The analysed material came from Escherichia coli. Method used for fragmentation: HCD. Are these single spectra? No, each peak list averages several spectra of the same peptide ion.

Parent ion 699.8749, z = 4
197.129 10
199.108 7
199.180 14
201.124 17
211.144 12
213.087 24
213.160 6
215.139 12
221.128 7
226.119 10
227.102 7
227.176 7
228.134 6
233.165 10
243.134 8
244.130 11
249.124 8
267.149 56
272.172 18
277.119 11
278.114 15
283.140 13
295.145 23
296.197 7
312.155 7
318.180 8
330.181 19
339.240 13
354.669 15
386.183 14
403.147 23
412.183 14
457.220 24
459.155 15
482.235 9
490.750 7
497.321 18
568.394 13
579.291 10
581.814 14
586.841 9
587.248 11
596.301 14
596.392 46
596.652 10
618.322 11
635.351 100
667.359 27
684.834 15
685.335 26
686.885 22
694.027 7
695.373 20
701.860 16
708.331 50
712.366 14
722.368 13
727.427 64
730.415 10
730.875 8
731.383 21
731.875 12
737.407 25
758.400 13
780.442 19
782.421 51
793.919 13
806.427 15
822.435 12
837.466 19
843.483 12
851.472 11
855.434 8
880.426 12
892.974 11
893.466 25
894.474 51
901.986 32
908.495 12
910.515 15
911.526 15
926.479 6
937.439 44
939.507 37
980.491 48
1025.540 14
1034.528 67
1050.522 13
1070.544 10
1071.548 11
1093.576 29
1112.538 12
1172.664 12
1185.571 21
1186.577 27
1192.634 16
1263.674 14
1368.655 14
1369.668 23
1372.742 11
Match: TFHAPLIAGTPGQELAVISSSDETKVK [very high]
Mods: none
Formula: C124H202N32O41
Explained intensity: 24%
Explained peaks: {"221.128": "a(2)", "249.124": "b(2)", "283.140": "internal PGQ", "386.183": "b(3)", "412.183": "internal PGQE", "457.220": "b(4)", "482.235": "y(9)-NH3^2", "490.750": "y(9)^2", "596.301": "internal PGQELA", "596.652": "y(17)^3", "667.359": "b(6)", "695.373": "p-H2O^4", "701.860": "b(14)-H2O^2", "758.400": "b(15)-H2O^2", "780.442": "b(7)", "793.919": "b(16)-H2O^2", "806.427": "y(7)", "851.472": "b(8)", "893.466": "y(8)", "894.474": "y(17)^2", "908.495": "b(9)", "980.491": "y(9)", "1093.576": "y(10)", "1192.634": "y(11)", "1263.674": "y(12)"}